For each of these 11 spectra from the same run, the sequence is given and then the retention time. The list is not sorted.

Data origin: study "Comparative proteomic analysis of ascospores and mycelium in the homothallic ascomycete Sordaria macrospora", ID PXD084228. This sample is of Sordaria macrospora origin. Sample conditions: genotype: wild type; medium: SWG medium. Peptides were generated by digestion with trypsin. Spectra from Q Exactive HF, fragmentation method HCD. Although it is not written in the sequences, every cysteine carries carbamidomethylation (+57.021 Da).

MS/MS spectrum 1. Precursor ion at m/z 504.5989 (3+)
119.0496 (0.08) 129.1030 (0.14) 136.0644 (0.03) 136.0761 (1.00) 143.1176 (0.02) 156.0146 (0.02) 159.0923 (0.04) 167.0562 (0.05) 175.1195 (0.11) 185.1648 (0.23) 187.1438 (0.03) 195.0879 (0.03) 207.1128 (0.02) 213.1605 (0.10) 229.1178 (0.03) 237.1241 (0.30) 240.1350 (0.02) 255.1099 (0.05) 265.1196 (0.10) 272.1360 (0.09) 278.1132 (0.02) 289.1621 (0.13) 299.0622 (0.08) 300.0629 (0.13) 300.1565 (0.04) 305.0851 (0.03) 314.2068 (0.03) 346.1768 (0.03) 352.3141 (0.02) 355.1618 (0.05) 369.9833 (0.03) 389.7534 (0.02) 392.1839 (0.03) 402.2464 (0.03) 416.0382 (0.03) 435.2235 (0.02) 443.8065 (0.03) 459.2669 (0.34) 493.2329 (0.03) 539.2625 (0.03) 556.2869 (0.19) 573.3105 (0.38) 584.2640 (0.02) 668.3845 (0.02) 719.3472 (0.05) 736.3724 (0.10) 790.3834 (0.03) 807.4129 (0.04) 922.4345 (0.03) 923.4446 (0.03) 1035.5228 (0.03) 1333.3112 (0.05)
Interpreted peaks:
m/z 136.08: immonium Y
m/z 175.12: y1
m/z 185.16: a2
m/z 213.16: b2
m/z 229.12: int(LD)
m/z 237.12: int(TY-28)
m/z 265.12: int(TY)
m/z 272.14: y2-17
m/z 278.11: int(YN)
m/z 289.16: y2
m/z 300.16: int(LDA)
m/z 314.21: b3
m/z 392.18: int(YLD)
m/z 402.25: y3
m/z 459.27: y4
m/z 493.23: int(TYLD)
m/z 556.29: y5-17
m/z 573.31: y5
m/z 719.35: y6-17
m/z 736.37: y6
m/z 790.38: y7-17
m/z 807.41: y7
m/z 922.43: y8
m/z 923.44: y8 isotope
m/z 1035.52: y9
Assignment: IVTYLDAYNGINR
Reliability: very strong
RT (min): 45.5

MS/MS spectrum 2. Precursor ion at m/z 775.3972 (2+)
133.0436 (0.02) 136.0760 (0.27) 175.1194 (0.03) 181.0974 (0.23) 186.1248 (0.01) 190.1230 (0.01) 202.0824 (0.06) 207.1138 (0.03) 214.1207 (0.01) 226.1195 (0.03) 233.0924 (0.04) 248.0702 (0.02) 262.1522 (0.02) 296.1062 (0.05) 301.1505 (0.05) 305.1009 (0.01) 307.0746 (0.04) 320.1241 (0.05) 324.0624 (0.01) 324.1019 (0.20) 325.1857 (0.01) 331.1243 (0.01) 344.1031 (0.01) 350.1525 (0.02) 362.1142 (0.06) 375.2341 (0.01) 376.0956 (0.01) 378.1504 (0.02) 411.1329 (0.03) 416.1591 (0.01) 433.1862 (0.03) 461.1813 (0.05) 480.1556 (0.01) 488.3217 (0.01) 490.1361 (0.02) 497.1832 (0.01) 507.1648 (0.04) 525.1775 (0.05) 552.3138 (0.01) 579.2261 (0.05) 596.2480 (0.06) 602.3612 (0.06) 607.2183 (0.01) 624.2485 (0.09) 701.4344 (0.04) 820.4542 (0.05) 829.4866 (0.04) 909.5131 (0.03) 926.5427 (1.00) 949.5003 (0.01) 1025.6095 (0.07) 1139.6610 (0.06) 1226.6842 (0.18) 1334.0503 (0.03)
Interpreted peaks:
m/z 133.04: immonium C(cam)
m/z 136.08: immonium Y
m/z 175.12: y1
m/z 186.12: int(NV-28)
m/z 202.08: int(SN)
m/z 214.12: int(NV)
m/z 226.12: int(PQ)
m/z 248.07: int(CS)
m/z 262.15: y2
m/z 296.11: a2
m/z 301.15: int(SNV)
m/z 324.10: b2
m/z 325.19: int(VPQ)
m/z 344.10: int(CSN-18)
m/z 362.11: int(CSN)
m/z 375.23: y3
m/z 411.13: b3
m/z 461.18: int(CSNV)
m/z 488.32: y4
m/z 497.18: a4
m/z 507.16: b4-18
m/z 525.18: b4
m/z 552.31: int(PQVNL)
m/z 596.25: a5
m/z 602.36: y5
m/z 607.22: b5-17
m/z 624.25: b5
m/z 701.43: y6
m/z 829.49: y7
m/z 909.51: y8-17
m/z 926.54: y8
m/z 1025.61: y9
m/z 1139.66: y10
m/z 1226.68: y11
Assignment: YCSNVPQVNLLSR
Reliability: very strong
RT (min): 42.1

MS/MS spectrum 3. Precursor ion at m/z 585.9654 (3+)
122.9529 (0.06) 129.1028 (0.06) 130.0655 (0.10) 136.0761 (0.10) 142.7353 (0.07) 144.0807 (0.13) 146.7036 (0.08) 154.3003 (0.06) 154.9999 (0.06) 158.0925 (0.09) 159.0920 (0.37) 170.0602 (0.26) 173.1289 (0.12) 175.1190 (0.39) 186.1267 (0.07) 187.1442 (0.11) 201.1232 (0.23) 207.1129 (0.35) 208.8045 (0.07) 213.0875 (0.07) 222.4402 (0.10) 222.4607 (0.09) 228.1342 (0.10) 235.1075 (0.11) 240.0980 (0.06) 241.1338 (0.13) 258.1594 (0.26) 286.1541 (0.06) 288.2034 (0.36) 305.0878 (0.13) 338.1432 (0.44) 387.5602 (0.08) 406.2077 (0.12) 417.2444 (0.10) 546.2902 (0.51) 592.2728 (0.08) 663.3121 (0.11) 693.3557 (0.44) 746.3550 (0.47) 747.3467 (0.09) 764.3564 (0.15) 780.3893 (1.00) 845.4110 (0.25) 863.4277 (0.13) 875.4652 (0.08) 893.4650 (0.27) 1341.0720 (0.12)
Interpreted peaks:
m/z 158.09: y1-17
m/z 173.13: int(TV-28)
m/z 175.12: y1
m/z 201.12: int(TV)
m/z 207.11: int(SF-28)
m/z 213.09: int(PD)
m/z 235.11: int(SF)
m/z 288.20: y2
m/z 338.14: b3
m/z 417.24: y3
m/z 546.29: y4
m/z 663.31: b6
m/z 693.36: y5
m/z 746.36: b7-18
m/z 764.36: b7
m/z 780.39: y6
m/z 845.41: b8-18
m/z 863.43: b8
m/z 875.47: y7-18
m/z 893.47: y7
Assignment: AEHPDLTVLSFEELR
Reliability: strong
RT (min): 55.2

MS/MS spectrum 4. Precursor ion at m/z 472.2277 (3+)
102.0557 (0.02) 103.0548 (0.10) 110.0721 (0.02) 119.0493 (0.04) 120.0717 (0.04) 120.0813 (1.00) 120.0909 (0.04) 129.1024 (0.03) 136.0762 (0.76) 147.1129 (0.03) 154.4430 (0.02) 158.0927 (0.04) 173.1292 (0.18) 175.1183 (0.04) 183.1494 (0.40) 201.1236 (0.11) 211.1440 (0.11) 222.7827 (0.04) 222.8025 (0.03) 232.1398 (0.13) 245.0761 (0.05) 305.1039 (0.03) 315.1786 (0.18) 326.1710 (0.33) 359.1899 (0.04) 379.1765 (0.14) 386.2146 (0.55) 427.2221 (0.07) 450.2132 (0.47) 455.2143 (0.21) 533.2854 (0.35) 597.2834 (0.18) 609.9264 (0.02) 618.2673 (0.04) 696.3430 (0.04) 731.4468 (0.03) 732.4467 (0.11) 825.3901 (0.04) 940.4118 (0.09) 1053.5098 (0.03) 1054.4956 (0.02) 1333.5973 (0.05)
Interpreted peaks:
m/z 102.06: immonium E
m/z 120.08: immonium F
m/z 136.08: immonium Y
m/z 158.09: y1-17
m/z 173.13: a2
m/z 175.12: y1
m/z 183.15: int(PL-28)
m/z 201.12: b2
m/z 211.14: int(PL)
m/z 232.14: y2
m/z 245.08: int(DE)
m/z 315.18: y3-64
m/z 326.17: int(PLD)
m/z 379.18: y3
m/z 386.21: y4-64
m/z 450.21: y4
m/z 455.21: int(PLDE)
m/z 533.29: y5-64
m/z 597.28: y5
m/z 696.34: y6-64
m/z 825.39: y7-64
m/z 940.41: y8-64
Assignment: LSPLDEYFAM[Oxidation]GR
Reliability: very strong
RT (min): 55.4

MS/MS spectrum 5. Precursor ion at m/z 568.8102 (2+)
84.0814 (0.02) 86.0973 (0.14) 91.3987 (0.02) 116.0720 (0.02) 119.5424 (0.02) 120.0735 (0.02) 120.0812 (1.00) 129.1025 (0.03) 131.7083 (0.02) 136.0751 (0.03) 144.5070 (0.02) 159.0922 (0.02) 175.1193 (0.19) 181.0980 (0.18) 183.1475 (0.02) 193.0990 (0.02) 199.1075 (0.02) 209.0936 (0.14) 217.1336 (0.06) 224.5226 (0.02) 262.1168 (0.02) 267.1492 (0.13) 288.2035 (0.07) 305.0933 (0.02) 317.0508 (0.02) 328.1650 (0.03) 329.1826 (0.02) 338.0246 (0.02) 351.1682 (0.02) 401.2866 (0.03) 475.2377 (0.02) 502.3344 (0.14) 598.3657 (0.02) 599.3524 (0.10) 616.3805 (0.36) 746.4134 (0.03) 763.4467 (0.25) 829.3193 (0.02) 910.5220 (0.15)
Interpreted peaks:
m/z 86.10: immonium L/I
m/z 120.08: immonium F
m/z 175.12: y1
m/z 199.11: a2
m/z 209.09: b2-18
m/z 262.12: int(FN)
m/z 288.20: y2
m/z 329.18: int(NTL)
m/z 401.29: y3
m/z 502.33: y4
m/z 598.37: y5-18
m/z 599.35: y5-17
m/z 616.38: y5
m/z 746.41: y6-17
m/z 763.45: y6
m/z 910.52: y7
Assignment: EPFFNTLIR
Reliability: very strong
RT (min): 54.5

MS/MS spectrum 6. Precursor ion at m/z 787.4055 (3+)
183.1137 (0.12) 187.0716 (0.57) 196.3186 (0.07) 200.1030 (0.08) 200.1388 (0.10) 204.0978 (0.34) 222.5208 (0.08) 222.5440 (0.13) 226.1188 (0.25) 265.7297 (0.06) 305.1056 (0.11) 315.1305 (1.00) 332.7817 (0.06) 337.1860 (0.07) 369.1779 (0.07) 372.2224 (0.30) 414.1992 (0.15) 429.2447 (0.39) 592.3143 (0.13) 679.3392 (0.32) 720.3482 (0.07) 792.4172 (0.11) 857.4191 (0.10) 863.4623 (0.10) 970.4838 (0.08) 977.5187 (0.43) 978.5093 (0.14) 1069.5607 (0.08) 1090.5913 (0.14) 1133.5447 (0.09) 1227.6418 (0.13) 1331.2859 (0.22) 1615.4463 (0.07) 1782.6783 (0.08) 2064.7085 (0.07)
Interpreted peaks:
m/z 187.07: b2
m/z 200.10: int(AQ)
m/z 226.12: int(PQ)
m/z 315.13: b3
m/z 372.22: y3
m/z 414.20: b4
m/z 429.24: y4
m/z 592.31: y5
m/z 679.34: y6
m/z 792.42: y7
m/z 863.46: y8
m/z 977.52: y9
m/z 1090.59: y10
m/z 1133.54: b10
m/z 1227.64: y11
Assignment: DAQVFSDKLEHINALSYGPQK
Reliability: very strong
RT (min): 45.2

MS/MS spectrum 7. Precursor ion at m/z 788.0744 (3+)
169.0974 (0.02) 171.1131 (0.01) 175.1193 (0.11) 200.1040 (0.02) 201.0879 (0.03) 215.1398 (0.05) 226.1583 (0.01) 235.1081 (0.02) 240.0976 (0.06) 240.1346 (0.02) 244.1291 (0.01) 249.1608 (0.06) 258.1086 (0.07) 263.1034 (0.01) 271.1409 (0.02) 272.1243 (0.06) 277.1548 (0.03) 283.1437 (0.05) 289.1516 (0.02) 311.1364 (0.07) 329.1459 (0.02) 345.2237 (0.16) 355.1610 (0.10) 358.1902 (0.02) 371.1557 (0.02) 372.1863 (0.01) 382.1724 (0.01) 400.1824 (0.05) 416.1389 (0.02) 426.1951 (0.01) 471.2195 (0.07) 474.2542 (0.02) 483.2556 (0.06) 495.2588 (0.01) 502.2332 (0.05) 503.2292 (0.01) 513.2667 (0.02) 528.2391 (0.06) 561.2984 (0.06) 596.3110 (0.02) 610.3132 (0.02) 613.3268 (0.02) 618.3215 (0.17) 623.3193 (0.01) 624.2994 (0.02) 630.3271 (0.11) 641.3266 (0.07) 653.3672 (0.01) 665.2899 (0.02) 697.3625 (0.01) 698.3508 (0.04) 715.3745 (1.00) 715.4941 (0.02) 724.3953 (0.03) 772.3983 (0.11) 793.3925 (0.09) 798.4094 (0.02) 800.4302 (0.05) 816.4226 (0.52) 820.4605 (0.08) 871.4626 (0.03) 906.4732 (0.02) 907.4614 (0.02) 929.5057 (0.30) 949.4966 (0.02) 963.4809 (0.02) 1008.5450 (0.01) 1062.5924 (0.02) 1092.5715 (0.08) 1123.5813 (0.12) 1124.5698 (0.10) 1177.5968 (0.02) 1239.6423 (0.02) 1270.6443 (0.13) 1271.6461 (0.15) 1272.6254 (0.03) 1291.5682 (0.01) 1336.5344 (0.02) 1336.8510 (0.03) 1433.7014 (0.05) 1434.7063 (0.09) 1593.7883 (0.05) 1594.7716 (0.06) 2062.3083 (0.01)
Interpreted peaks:
m/z 169.10: int(PA)
m/z 171.11: int(GI)
m/z 175.12: y1
m/z 200.10: int(QA)
m/z 201.09: int(AE)
m/z 215.14: int(IT)
m/z 235.11: int(DF-28)
m/z 240.10: int(EQ-18)
m/z 240.13: int(PAA)
m/z 244.13: a3
m/z 249.16: int(YI-28)
m/z 258.11: int(EQ)
m/z 263.10: int(DF)
m/z 272.12: b3
m/z 277.15: int(YI)
m/z 283.14: int(FY-28)
m/z 311.14: int(FY)
m/z 329.15: int(AEQ)
m/z 345.22: y3
m/z 355.16: int(PAAD)
m/z 358.19: y7^2
m/z 371.16: int(PGSE)
m/z 372.19: a4
m/z 382.17: b4-18
m/z 400.18: b4
m/z 471.22: b5
m/z 502.23: int(PAADF)
m/z 528.24: b6
m/z 561.30: y5
m/z 613.33: a7
m/z 618.32: y6
m/z 623.32: b7-18
m/z 624.30: b7-17
m/z 641.33: b7
m/z 665.29: int(PAADFY)
m/z 697.36: y7-18
m/z 698.35: y7-17
m/z 715.37: y7
m/z 798.41: y8-18
m/z 816.42: y8
m/z 929.51: y9
m/z 1008.55: b11
m/z 1092.57: y10
m/z 1123.58: b12
m/z 1239.64: y11
m/z 1270.64: b13
m/z 1271.65: b13 isotope
m/z 1433.70: b14
m/z 1434.71: b14 isotope
m/z 1593.79: y15
Assignment: AAEQAGIKPAADFYITPGSEGIR
Reliability: very strong
RT (min): 43.8

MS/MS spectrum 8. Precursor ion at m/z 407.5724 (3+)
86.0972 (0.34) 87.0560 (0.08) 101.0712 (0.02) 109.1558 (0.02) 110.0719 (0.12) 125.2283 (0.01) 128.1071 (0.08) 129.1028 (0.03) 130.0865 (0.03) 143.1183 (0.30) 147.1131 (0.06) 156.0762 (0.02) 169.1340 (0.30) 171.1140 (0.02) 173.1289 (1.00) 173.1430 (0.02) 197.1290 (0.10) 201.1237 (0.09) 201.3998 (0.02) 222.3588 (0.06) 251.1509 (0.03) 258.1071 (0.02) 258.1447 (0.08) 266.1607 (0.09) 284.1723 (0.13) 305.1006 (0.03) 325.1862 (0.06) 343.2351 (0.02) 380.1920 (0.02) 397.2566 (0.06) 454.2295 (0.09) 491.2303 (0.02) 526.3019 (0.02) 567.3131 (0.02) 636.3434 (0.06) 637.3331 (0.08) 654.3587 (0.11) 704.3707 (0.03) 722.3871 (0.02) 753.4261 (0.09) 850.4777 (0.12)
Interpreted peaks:
m/z 86.10: immonium L/I
m/z 101.07: immonium Q
m/z 110.07: immonium H
m/z 129.10: y1-18
m/z 130.09: y1-17
m/z 143.12: int(LG-28)
m/z 147.11: y1
m/z 169.13: int(PV-28)
m/z 171.11: int(LG)
m/z 173.13: a2
m/z 197.13: int(PV)
m/z 201.12: b2
m/z 251.15: int(IH)
m/z 258.11: int(QE)
m/z 258.14: b3
m/z 266.16: y2-18
m/z 284.17: y2
m/z 325.19: int(PVQ)
m/z 380.19: int(EIH)
m/z 397.26: y3
m/z 454.23: int(PVQE)
m/z 526.30: y4
m/z 567.31: int(PVQEI)
m/z 636.34: y5-18
m/z 637.33: y5-17
m/z 654.36: y5
m/z 704.37: int(PVQEIH)
m/z 753.43: y6
m/z 850.48: y7
Assignment: SLGIPVQEIHK
Reliability: very strong
RT (min): 27.0

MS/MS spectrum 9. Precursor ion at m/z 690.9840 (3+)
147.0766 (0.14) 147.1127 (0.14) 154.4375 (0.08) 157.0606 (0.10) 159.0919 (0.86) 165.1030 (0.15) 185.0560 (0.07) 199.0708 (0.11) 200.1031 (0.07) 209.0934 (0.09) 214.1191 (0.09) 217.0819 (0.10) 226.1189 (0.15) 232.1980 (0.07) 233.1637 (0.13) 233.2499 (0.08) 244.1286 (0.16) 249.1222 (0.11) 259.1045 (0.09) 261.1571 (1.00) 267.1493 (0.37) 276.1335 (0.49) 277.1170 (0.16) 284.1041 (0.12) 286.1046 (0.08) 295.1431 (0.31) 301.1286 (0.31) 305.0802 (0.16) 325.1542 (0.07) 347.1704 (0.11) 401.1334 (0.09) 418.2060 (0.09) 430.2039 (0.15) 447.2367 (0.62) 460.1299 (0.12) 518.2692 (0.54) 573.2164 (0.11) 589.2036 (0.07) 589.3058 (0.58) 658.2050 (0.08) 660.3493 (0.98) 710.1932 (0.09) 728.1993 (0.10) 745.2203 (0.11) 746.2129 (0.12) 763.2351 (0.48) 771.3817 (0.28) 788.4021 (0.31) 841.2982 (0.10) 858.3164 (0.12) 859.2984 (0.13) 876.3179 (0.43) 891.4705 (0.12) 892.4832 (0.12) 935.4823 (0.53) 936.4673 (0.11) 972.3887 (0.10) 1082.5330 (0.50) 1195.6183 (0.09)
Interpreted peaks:
m/z 147.08: a2
m/z 147.11: y1
m/z 157.06: b2-18
m/z 159.09: immonium W
m/z 199.07: int(SE-18)
m/z 200.10: int(QA)
m/z 214.12: int(AAA)
m/z 217.08: int(SE)
m/z 244.13: y2-17
m/z 261.16: y2
m/z 267.15: int(FF-28)
m/z 276.13: int(FQ)
m/z 286.10: b3-18
m/z 295.14: int(FF)
m/z 301.13: int(WN)
m/z 347.17: int(FQA)
m/z 401.13: b4-18
m/z 418.21: int(FQAA)
m/z 430.20: y3-17
m/z 447.24: y3
m/z 460.13: int(DDDN)
m/z 518.27: y4
m/z 589.31: y5
m/z 660.35: y6
m/z 745.22: b7-18
m/z 746.21: b7-17
m/z 763.24: b7
m/z 771.38: y7-17
m/z 788.40: y7
m/z 858.32: b8-18
m/z 859.30: b8-17
m/z 876.32: b8
m/z 935.48: y8
m/z 972.39: b9-17
m/z 1082.53: y9
m/z 1195.62: y10
Assignment: SSEDDDNILFFQAAAWNK
Reliability: very strong
RT (min): 73.1

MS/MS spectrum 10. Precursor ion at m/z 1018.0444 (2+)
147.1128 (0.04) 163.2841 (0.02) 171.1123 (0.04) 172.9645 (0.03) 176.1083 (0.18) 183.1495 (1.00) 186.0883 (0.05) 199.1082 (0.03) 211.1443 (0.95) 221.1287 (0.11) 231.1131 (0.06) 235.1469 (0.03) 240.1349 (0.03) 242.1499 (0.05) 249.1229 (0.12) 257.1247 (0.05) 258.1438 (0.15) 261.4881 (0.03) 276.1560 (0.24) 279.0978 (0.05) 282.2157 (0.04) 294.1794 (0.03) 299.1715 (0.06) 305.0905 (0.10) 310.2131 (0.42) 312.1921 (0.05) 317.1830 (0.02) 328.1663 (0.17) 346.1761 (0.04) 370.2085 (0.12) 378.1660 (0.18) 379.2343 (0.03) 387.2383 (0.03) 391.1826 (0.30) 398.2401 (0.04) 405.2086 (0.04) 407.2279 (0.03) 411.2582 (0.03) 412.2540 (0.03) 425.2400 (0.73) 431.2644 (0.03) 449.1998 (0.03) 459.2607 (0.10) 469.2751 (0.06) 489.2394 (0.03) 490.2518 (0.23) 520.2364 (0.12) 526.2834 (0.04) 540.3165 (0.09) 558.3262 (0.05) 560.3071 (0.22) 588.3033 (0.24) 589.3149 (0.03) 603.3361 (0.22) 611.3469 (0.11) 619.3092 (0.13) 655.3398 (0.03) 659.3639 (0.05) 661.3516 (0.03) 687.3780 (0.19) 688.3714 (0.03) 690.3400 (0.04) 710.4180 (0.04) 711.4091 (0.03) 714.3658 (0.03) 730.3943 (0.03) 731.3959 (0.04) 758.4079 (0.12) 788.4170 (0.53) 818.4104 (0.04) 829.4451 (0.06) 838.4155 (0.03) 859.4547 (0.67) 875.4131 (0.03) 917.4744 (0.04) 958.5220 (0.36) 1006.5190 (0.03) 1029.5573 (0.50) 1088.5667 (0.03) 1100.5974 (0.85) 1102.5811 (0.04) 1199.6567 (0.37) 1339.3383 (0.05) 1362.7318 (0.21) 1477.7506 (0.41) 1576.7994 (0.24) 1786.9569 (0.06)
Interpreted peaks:
m/z 147.11: y1
m/z 171.11: int(VA)
m/z 183.15: int(PI-28)
m/z 186.09: int(GQ)
m/z 199.11: int(TP)
m/z 211.14: int(PI)
m/z 221.13: a2
m/z 231.11: b2-18
m/z 242.15: int(QL)
m/z 249.12: b2
m/z 257.12: int(AGQ)
m/z 258.14: y2-18
m/z 276.16: y2
m/z 279.10: int(DY)
m/z 294.18: int(TPI-18)
m/z 299.17: int(GQL)
m/z 310.21: int(PIV)
m/z 312.19: int(TPI)
m/z 328.17: b3-18
m/z 346.18: b3
m/z 370.21: int(AGQL)
m/z 378.17: int(VDY)
m/z 391.18: y3
m/z 398.24: int(GQLV)
m/z 411.26: int(TPIV)
m/z 425.24: int(PIVD)
m/z 431.26: a4
m/z 449.20: int(DYVA)
m/z 459.26: b4
m/z 490.25: y4
m/z 540.32: b5-18
m/z 558.33: b5
m/z 588.30: int(PIVDY)
m/z 603.34: y5
m/z 655.34: b6-18
m/z 714.37: y6-17
m/z 731.40: y6
m/z 788.42: y7
m/z 818.41: b7-18
m/z 859.45: y8
m/z 917.47: b8-18
m/z 958.52: y9
m/z 1006.52: b9
m/z 1029.56: y10
m/z 1100.60: y11
m/z 1199.66: y12
m/z 1362.73: y13
m/z 1477.75: y14
m/z 1786.96: y17
Assignment: FTPIVDYVAAVAGQLVDEK
Reliability: very strong
RT (min): 87.2

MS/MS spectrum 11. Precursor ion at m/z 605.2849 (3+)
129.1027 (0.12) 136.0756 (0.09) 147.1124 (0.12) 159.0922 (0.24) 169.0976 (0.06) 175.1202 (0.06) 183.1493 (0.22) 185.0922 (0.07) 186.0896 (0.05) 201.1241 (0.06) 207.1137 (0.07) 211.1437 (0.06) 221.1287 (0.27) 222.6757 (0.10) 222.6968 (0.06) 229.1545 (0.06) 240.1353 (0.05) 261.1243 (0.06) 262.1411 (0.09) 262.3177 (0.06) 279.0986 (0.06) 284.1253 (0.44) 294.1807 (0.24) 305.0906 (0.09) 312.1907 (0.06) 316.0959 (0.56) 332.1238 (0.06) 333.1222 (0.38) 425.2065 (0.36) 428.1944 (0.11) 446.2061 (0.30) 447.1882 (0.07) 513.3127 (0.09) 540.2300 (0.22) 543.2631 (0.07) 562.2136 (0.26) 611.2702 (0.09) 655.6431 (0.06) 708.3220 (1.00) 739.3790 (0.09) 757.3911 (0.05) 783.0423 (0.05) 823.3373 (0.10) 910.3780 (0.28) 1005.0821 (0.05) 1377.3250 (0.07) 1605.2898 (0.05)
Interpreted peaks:
m/z 129.10: y1-18
m/z 136.08: immonium Y
m/z 147.11: y1
m/z 169.10: int(PA)
m/z 183.15: int(LP-28)
m/z 186.09: b2
m/z 211.14: int(LP)
m/z 261.12: int(M[Oxidation]L)
m/z 262.14: y2
m/z 279.10: int(DY)
m/z 284.13: int(DPA)
m/z 294.18: int(PLT-18)
m/z 312.19: int(PLT)
m/z 316.10: b3-17
m/z 333.12: b3
m/z 425.21: y3
m/z 428.19: b4-18
m/z 446.21: b4
m/z 447.19: y8-17^2
m/z 540.23: y4
m/z 543.26: b5
m/z 562.21: int(PADYD)
m/z 611.27: y5
m/z 708.32: y6
m/z 739.38: b7-18
m/z 757.39: b7
m/z 823.34: y7
m/z 910.38: y8
Assignment: QGM[Oxidation]LPLTFSDPADYDK
Reliability: very strong
RT (min): 53.6